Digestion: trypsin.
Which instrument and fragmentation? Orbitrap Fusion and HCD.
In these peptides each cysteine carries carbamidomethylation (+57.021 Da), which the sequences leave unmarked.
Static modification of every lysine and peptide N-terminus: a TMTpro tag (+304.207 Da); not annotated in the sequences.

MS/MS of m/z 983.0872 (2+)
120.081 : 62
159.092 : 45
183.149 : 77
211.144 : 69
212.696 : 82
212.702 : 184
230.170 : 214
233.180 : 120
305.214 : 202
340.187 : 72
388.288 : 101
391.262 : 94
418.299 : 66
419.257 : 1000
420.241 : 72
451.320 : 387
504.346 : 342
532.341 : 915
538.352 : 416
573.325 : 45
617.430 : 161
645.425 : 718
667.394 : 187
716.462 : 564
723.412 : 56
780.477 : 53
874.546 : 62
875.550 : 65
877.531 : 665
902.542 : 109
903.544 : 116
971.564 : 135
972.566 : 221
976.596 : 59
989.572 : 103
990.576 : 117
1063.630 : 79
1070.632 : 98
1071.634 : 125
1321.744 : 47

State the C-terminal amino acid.
Lysine (K).

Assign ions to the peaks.
159.092 -> immonium W | 183.149 -> internal PL-CO | 211.144 -> internal PL | 305.214 -> cleaved tag | 340.187 -> internal PLE | 391.262 -> a1 | 419.257 -> b1 | 451.320 -> y1 | 504.346 -> a2 | 532.341 -> b2 | 538.352 -> y2 | 617.430 -> a3 | 645.425 -> b3 | 667.394 -> y3 | 716.462 -> b4 | 780.477 -> y4 | 874.546 -> a5 | 875.550 -> a5 13C | 877.531 -> y5 | 902.542 -> b5 | 903.544 -> b5 13C | 971.564 -> b6-H2O | 976.596 -> y6 | 989.572 -> b6 | 990.576 -> b6 13C | 1063.630 -> y7 | 1070.632 -> b7-H2O | 1071.634 -> b7-H2O 13C

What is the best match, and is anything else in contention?
NLIAWSVPLESK
Confidence: 99%
Next best: n/a

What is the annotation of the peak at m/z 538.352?
m/z 538.352 is assigned as y2, that is, the last 2 residues (SK), charge 1+.

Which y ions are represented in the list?
y1, y2, y3, y4, y5, y6 and y7.

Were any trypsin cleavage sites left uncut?
None were missed.